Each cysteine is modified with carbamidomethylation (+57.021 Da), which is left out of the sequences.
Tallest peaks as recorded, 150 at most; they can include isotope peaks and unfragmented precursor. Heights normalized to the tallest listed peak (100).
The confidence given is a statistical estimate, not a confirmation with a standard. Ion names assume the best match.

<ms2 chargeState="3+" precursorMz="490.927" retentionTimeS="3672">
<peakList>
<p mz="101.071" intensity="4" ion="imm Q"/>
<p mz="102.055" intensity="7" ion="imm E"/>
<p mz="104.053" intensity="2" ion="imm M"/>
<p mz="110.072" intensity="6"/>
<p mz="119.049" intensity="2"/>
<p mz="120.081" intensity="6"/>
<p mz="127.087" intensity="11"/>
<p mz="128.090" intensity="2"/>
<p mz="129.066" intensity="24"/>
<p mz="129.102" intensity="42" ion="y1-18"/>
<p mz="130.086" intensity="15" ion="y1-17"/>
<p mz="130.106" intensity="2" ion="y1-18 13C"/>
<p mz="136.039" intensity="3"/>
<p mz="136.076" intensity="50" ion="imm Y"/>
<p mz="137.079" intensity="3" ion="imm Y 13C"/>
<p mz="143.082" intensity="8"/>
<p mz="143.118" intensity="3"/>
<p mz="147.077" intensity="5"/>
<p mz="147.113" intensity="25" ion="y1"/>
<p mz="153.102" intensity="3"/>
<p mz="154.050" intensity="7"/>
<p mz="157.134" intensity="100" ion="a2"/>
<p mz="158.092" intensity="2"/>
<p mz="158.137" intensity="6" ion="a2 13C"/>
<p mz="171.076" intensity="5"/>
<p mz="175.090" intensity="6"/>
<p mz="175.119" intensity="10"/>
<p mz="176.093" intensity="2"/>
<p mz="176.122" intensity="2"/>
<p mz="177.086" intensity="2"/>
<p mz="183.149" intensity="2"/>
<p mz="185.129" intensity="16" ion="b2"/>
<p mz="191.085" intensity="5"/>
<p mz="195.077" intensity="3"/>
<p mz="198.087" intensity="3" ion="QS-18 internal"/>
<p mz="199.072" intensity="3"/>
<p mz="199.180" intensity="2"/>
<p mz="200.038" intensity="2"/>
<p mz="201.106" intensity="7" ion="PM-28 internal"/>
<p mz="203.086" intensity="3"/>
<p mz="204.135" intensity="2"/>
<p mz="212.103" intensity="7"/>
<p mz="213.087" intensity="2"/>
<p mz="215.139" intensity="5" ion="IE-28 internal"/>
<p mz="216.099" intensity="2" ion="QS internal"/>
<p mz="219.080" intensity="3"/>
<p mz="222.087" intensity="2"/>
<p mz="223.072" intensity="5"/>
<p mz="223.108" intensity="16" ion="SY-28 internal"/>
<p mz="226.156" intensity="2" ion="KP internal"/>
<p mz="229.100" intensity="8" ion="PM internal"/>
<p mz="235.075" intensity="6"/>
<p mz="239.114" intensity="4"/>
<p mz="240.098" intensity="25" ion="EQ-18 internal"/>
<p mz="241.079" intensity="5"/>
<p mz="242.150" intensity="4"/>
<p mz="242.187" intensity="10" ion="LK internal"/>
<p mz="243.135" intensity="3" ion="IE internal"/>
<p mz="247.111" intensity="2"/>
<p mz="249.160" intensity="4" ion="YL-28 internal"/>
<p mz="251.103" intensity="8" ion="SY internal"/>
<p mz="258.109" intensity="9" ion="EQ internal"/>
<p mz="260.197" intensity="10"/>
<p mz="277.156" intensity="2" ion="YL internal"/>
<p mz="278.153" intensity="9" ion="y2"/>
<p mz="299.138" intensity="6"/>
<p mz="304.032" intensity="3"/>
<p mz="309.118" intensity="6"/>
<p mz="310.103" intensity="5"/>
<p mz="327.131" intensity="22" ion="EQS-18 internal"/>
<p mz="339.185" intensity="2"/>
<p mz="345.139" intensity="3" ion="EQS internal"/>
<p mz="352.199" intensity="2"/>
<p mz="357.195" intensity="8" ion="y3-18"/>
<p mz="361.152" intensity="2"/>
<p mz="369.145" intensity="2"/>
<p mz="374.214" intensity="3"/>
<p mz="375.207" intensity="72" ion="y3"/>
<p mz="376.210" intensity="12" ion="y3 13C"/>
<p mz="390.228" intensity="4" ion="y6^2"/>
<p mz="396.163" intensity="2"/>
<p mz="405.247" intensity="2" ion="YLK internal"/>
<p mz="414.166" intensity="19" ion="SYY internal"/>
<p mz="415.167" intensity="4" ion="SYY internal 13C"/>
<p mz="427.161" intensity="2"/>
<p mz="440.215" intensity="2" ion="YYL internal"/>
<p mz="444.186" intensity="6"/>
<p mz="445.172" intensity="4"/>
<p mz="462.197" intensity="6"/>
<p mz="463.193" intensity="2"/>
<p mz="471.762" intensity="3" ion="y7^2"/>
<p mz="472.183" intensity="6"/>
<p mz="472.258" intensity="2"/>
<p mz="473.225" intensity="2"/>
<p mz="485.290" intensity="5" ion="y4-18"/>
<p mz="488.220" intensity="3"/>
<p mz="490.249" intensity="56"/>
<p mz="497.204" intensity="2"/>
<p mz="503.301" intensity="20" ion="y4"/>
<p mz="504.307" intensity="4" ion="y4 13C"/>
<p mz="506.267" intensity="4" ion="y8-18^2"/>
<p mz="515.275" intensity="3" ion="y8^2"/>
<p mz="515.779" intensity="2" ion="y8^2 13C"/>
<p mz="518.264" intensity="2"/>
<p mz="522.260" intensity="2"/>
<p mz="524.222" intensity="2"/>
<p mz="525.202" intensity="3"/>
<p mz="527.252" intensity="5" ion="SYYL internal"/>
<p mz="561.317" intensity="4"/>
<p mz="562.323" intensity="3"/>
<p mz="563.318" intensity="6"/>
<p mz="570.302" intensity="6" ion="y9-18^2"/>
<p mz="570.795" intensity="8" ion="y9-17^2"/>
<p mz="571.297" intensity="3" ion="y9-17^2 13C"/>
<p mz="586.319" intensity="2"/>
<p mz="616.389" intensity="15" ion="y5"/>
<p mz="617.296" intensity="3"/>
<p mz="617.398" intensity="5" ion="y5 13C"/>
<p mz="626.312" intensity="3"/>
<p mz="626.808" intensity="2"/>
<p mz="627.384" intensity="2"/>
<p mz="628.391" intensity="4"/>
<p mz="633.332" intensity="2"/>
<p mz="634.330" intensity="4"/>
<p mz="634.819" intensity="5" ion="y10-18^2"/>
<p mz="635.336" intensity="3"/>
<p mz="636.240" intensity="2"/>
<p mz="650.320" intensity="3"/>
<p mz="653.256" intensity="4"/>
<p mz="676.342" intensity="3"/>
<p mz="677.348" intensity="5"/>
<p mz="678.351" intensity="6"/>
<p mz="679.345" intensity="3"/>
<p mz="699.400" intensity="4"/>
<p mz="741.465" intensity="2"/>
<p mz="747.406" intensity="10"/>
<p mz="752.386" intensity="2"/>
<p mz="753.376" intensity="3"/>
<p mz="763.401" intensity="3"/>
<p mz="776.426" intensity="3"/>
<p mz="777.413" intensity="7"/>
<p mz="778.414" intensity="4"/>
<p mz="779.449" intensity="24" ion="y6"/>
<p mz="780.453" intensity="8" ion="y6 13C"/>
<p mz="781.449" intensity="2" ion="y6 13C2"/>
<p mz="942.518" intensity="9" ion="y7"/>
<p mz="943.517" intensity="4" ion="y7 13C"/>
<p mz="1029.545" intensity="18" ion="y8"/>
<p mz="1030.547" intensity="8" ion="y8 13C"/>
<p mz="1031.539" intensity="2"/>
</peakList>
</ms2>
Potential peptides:
1) AIEQSYYLKPMK [0.99]
Calculated mass: 1469.7588 Da
Backbone bonds with an ion: 9 of 11
Protein: YhcH/YjgK/YiaL family protein (HCBAA847_0991, A0AAI8MMA6)
Residues: 65-76
Taxon: Helicobacter cinaedi
Order taken from the database: A1-I2, E3-Q4

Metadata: Taxon: Helicobacter cinaedi CCUG 18818 = ATCC BAA-847. Sample details: strain: ATCC BAA-847. Peptides were generated by digestion with trypsin. Acquisition was done on Q Exactive HF.